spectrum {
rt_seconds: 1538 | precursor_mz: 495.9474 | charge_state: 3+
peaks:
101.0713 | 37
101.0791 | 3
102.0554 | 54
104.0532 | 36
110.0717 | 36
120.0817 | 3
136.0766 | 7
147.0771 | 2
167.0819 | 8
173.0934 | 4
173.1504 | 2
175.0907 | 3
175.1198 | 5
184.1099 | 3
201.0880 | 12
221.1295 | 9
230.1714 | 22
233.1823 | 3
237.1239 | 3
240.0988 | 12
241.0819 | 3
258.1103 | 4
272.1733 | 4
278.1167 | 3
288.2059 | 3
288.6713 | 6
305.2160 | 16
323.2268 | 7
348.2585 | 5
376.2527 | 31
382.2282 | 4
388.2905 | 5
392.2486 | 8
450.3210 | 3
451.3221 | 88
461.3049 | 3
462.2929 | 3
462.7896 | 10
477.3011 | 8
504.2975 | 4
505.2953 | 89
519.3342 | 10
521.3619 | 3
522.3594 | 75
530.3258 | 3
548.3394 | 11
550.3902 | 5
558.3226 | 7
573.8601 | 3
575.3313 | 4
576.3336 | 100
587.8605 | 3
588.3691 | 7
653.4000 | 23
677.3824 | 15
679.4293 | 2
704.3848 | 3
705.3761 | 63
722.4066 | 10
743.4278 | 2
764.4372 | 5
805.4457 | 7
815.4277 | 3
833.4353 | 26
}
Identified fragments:
101.0713,immonium Q
102.0554,immonium E
104.0532,immonium M
173.0934,internal EA-28
201.0880,internal EA
240.0988,internal EQ-18
258.1103,internal EQ
305.2160,cleaved tag
348.2585,a1
376.2527,b1
451.3221,y1
477.3011,a2
505.2953,b2
522.3594,y2
548.3394,a3
558.3226,b3-18
576.3336,b3
653.4000,y3
677.3824,a4
705.3761,b4
764.4372,y4-17
805.4457,a5
815.4277,b5-18
833.4353,b5
Top hit: (tmtpro)-AEAEQMAK(tmtpro) (high)
Modifications: a TMTpro tag on the N-terminus and a TMTpro tag on K8; Chemical formula: C51[13C]14H110N12[15N]4O20S; Theoretical neutral mass: 1484.8154 Da; Precursor mass error: +3.3 ppm; Share of listed intensity explained: 76%; Bonds covered: 7 of 7; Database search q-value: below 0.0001; Protein match: Flotillin-1 (Flot1, O08917); Residues: 333-340; Species: Mus musculus; Neutral mass: 1484.820 Da

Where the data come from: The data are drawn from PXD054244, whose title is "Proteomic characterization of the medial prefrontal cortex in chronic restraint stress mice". Origin (species): Mus musculus. Enzyme: trypsin. What were the spectra measured on? Orbitrap Fusion Lumos.